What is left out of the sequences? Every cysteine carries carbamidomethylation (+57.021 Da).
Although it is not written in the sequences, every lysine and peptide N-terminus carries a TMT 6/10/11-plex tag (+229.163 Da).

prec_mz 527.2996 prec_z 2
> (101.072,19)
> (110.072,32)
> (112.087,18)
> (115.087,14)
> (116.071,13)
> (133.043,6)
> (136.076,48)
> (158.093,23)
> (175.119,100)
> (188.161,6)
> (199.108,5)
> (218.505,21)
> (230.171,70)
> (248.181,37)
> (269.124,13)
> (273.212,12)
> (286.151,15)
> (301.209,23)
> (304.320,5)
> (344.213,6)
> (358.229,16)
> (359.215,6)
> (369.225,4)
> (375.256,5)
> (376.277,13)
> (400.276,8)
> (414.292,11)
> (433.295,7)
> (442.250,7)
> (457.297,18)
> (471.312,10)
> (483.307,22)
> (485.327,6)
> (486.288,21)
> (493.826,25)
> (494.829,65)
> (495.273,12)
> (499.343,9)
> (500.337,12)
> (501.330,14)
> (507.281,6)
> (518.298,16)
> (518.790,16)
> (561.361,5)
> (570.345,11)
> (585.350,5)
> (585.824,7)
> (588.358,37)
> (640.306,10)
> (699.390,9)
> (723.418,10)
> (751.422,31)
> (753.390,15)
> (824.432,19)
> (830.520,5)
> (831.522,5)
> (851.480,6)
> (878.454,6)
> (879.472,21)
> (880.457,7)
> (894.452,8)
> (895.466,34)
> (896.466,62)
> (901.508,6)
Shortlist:
#1 ALSSYQR (confidence 99%)
Mods: only the fixed ones; Elemental formula: C43[13C]4H77N12[15N]O14; Mass error: +2.7 ppm; Share of listed intensity explained: 46%; Backbone bonds with an ion: 6 of 6; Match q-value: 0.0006; Measured neutral mass: 1052.585 Da
Peak annotations:
175.119: y_1
640.306: y_5
753.390: y_6
301.209: b_1
414.292: b_2
501.330: b_3
588.358: b_4
751.422: b_5
879.472: b_6
158.093: y_1-NH3
286.151: y_2-NH3
570.345: b_4-H2O
273.212: a_1
851.480: a_6
518.298: parent-H2O++
518.790: parent-NH3++
101.072: Imm-Q
112.087: Imm-R-NH3
136.076: Imm-Y
230.171: intact tag

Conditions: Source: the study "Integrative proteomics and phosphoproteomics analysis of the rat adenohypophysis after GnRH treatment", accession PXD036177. Species sampled: Rattus norvegicus. Sample details: material: adenohypophysis; multiplexed conditions: negative control and GnRH (gonadorelin) treated. Digestion: trypsin. The fragmentation method was HCD, and the measurements were made on Q Exactive HF.